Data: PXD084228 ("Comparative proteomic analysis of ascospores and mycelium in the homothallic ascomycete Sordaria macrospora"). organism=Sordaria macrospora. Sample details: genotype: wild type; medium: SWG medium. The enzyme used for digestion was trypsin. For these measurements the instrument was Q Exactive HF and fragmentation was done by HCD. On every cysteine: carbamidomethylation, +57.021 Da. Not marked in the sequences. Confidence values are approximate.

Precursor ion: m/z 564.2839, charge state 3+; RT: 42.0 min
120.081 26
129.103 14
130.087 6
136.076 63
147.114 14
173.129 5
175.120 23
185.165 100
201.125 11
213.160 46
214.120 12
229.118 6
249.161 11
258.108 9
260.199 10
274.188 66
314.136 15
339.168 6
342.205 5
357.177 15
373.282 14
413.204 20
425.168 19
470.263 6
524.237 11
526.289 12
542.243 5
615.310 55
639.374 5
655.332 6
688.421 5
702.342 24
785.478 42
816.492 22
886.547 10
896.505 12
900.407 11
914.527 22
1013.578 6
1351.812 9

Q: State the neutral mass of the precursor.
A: 1689.830 Da, found by subtracting 1.00728 from the m/z and multiplying the difference by 3.

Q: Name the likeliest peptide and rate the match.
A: {"QEVIYENLSPEDVR": 0.99}

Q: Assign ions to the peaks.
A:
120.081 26 n/a
129.103 14 n/a
130.087 6 n/a
136.076 63 imm(Y)
147.114 14 n/a
173.129 5 n/a
175.120 23 y1
185.165 100 n/a
201.125 11 n/a
213.160 46 n/a
214.120 12 n/a
229.118 6 n/a
249.161 11 n/a
258.108 9 b2
260.199 10 n/a
274.188 66 y2
314.136 15 internal SPE
339.168 6 b3-H2O
342.205 5 n/a
357.177 15 b3
373.282 14 n/a
413.204 20 n/a
425.168 19 n/a
470.263 6 b4
524.237 11 n/a
526.289 12 n/a
542.243 5 n/a
615.310 55 y5
639.374 5 n/a
655.332 6 n/a
688.421 5 n/a
702.342 24 y6
785.478 42 n/a
816.492 22 n/a
886.547 10 n/a
896.505 12 n/a
900.407 11 n/a
914.527 22 n/a
1013.578 6 n/a
1351.812 9 n/a
Probable second peptide in the scan: IVEPTDVILK (2+), giving y1 147.114, b2 213.160, y2 260.199, b3 342.205, y3 373.282, b6 655.332, y6 688.421, y7 785.478, y8 914.527